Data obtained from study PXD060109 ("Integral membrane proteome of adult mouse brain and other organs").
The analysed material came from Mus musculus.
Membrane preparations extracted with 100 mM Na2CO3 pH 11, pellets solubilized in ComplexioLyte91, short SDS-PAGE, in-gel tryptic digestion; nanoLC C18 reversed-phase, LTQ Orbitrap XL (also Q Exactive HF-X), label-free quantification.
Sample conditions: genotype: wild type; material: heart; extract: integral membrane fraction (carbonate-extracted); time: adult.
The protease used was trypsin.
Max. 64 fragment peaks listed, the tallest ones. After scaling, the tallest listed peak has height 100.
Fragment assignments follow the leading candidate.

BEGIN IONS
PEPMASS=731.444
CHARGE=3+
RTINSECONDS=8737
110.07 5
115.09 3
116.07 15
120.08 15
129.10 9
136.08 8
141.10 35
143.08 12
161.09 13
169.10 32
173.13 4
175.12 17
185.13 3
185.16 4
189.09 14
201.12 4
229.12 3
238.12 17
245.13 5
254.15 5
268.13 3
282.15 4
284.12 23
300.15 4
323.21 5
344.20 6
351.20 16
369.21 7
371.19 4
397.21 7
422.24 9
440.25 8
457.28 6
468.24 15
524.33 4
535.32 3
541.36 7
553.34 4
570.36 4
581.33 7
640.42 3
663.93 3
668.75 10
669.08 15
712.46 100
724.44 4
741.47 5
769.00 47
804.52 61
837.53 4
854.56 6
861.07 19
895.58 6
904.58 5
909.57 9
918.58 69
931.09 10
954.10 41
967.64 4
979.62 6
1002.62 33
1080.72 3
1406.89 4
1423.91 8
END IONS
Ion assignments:
* 175.12 = y1
* 541.36 = y4
* 640.42 = y5
* 741.47 = y6
* 854.56 = y7
* 967.64 = y8
* 1080.72 = y9
* 663.93 = y11(2+)
* 1423.91 = y12
* 712.46 = y12(2+)
* 769.00 = y13(2+)
* 804.52 = y14(2+)
* 861.07 = y15(2+)
* 918.58 = y16(2+)
* 954.10 = y17(2+)
* 1002.62 = y18(2+)
* 668.75 = y18(3+)
* 189.09 = b2
* 524.33 = y4-NH3
* 724.44 = y6-NH3
* 837.53 = y7-NH3
* 1406.89 = y12-NH3
* 909.57 = y16-H2O(2+)
* 268.13 = b3-H2O
* 161.09 = a2
* 141.10 = internal-PA-CO
* 169.10 = internal-PA
* 173.13 = internal-TV-CO
* 185.13 = internal-LA
* 201.12 = internal-TV
* 229.12 = internal-S[Formyl]L
* 245.13 = internal-PF
* 282.15 = internal-AS[Formyl]L-H2O
* 284.12 = internal-PAS[Formyl]
* 300.15 = internal-AS[Formyl]L
* 344.20 = internal-PFV
* 371.19 = internal-AS[Formyl]LA
* 397.21 = internal-PAS[Formyl]L
* 457.28 = internal-LPFV
* 468.24 = internal-PAS[Formyl]LA
* 570.36 = internal-PFVLI
* 581.33 = internal-PAS[Formyl]LAL
* 120.08 = Imm-F
* 669.08 = y18(3+) M+1
Top hit: STPAS[Formyl]LALPFVLILTVPLRR
Probability correct: 0.90
Elemental formula: C103H174N26O26
Calculated monoisotopic mass: 2191.3093 Da
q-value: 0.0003
Protein: Band 3 anion transport protein (Slc4a1, P04919)
Protein positions: 870-889
Taxon: Mus musculus